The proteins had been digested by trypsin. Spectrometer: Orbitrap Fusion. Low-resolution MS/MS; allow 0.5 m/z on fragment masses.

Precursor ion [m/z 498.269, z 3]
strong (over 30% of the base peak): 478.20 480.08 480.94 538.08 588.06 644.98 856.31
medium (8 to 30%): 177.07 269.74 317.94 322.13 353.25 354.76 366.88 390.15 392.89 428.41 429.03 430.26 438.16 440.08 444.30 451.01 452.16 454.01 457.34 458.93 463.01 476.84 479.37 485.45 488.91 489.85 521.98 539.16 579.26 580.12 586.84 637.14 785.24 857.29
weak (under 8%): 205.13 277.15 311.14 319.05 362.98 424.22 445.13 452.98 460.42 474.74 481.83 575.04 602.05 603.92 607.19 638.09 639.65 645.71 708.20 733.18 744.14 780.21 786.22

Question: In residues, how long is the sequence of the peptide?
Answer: Number of residues: 13.

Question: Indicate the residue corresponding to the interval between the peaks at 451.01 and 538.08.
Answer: Measured gap 87.07 versus residue mass 87.03: a match to serine (S).

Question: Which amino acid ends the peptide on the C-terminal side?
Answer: Arginine [R].

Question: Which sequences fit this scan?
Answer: GFIWPLAAVSEFR (confidence 99%)

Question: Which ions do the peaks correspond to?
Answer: {"317.94": "b3", "322.13": "y2", "354.76": "y6^2+", "390.15": "y7^2+", "429.03": "b8^2+", "451.01": "y3", "478.20": "b9^2+", "538.08": "y4", "539.16": "y4 13C", "579.26": "y10-H2O^2+", "588.06": "y10^2+", "637.14": "y5", "644.98": "y11^2+", "708.20": "y6", "785.24": "b7", "786.22": "b7 13C", "856.31": "b8", "857.29": "b8 13C"}